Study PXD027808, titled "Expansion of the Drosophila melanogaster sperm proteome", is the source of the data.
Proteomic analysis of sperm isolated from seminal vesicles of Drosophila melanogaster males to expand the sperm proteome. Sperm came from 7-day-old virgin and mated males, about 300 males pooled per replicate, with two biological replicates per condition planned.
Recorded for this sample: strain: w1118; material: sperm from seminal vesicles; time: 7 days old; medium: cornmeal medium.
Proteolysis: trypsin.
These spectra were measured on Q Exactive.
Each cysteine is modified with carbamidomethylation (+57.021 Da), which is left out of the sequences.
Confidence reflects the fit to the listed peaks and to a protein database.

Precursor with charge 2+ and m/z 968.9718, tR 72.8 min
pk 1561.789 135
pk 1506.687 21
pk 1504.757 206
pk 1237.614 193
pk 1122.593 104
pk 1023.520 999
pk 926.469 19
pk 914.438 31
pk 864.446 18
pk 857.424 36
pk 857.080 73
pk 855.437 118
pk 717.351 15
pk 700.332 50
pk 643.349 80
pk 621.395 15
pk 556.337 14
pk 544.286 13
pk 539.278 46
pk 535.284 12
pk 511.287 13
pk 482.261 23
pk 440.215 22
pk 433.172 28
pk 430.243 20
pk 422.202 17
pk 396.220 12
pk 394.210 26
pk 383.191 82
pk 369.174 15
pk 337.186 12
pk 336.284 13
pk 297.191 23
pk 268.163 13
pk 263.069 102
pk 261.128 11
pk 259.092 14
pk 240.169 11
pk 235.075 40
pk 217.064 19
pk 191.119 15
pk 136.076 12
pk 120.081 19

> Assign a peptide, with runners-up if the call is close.
N[+0.9840]M[+15.9949]IGPGIDVPAPDVNTGPR
How sure: near certain, 99%

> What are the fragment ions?
y10 1023.520, y15 1504.757, y12 1237.614, y16 1561.789, y8 855.437, y11 1122.593, b2 263.069, int(PGID) 383.191, y6 643.349, b7 700.332, a2 235.075, b9 914.438, b4 433.172, int(PGIDV) 482.261, y4 430.243, y9 926.469, b4-64 369.174, y5 544.286, int(IGP) 268.163, int(M[+15.9949]I) 261.128

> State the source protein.
Glutamate dehydrogenase (bb8, Q9VCN3), residues 192 to 210.

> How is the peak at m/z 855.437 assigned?
The ion y8 gives the peak at m/z 855.437; it corresponds to the last 8 residues (PDVNTGPR), charge 1+.